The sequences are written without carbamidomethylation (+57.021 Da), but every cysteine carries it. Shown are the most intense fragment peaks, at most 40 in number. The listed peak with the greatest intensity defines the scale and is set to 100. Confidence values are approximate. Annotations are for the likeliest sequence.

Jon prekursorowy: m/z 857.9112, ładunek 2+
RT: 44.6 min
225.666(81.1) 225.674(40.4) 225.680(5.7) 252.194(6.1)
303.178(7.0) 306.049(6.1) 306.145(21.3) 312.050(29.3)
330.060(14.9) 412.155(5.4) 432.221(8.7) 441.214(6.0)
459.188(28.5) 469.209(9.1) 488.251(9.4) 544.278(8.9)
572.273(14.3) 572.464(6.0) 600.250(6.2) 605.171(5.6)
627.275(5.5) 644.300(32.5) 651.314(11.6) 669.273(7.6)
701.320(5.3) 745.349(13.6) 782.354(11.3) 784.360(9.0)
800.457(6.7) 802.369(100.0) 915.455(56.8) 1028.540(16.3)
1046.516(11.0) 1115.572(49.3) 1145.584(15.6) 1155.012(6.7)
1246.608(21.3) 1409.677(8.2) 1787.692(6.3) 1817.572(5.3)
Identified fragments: 303.178 = y(2) +QR, 432.221 = y(3) +E, 644.300 = y(5) +PD, 745.349 = y(6) +T, 802.369 = y(7) +G, 915.455 = y(8) +I, 1028.540 = y(9) +L, 1115.572 = y(10) +S, 1246.608 = y(11) +M, 1409.677 = y(12) +Y, 306.145 = b(3) +TGF, 469.209 = b(4) +Y, 600.250 = b(5) +M, 627.275 = y(5)-NH3, 784.360 = y(7)-H2O, 669.273 = b(6)-H2O, 782.354 = b(7)-H2O, 441.214 = a(4)
Ranked matches: {"TGFYMSLIGTPDEQR": "99%"}
Monoisotopic mass: 1713.8032 Da; Precursor mass error: +2.7 ppm; Intensity explained: 54%; Bonds covered: 10 of 14; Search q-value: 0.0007; Residues whose order the peaks leave open: T1-F3, P11-D12, Q14-R15

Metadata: Protease for the digest: trypsin. Instrument: Orbitrap Exploris 480 (fragmentation by HCD).